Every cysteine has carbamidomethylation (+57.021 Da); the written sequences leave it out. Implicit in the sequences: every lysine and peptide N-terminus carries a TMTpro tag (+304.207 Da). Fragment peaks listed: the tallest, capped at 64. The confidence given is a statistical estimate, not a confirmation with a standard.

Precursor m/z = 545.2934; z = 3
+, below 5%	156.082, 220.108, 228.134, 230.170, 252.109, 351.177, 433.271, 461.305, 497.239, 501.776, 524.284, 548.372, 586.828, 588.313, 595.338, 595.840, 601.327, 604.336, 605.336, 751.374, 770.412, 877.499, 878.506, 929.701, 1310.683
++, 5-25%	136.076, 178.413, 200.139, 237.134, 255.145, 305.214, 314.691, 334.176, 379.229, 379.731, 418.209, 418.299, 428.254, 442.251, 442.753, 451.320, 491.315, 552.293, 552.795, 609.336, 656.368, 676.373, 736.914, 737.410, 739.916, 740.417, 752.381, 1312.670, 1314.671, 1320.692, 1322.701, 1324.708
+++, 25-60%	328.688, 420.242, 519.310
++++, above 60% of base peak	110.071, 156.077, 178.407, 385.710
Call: DVHNIYGLYVH
P(correct): 99%
Elemental formula: C70[13C]7H113N17[15N]2O20 | Monoisotopic mass: 1632.8585 Da | Precursor error: -0.1 ppm | Share of listed intensity explained: 59% | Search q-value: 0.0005 | Order taken from the database: none
Matched peaks: 156.077 is y1 +H; 255.145 is y2 +V; 418.209 is y3 +Y; 588.313 is y5 +GL; 751.374 is y6 +Y; 420.242 is b1 +D; 519.310 is b2 +V; 656.368 is b3 +H; 328.688 is b3^2+; 770.412 is b4 +N; 385.710 is b4^2+; 442.251 is b5^2+ +I; 552.293 is b7^2+ +YG; 237.134 is y2-18; 491.315 is a2; 200.139 is int NI-28; 228.134 is int NI; 252.109 is int HN; 334.176 is int IYG; 351.177 is int VHN; 497.239 is int YGLY; 110.071 is immonium H; 136.076 is immonium Y; 305.214 is whole tag

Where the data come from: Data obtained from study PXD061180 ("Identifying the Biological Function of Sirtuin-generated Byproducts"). This sample is of Homo sapiens origin. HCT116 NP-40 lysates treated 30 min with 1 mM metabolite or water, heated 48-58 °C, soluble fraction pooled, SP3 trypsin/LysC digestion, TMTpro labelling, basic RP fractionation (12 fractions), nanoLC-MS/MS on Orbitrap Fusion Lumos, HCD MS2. Sample conditions: strain: HCT116; material: cell lysate; extract: soluble fraction after 48-58 °C heat gradient; multiplexed treatments: water control, O-acetyl-ADP-ribose, ADP-ribose, nicotinamide, NAD, AMP (1 mM each). Digestion was done with trypsin. MS2 spectra: HCD, acquired on Orbitrap Fusion Lumos.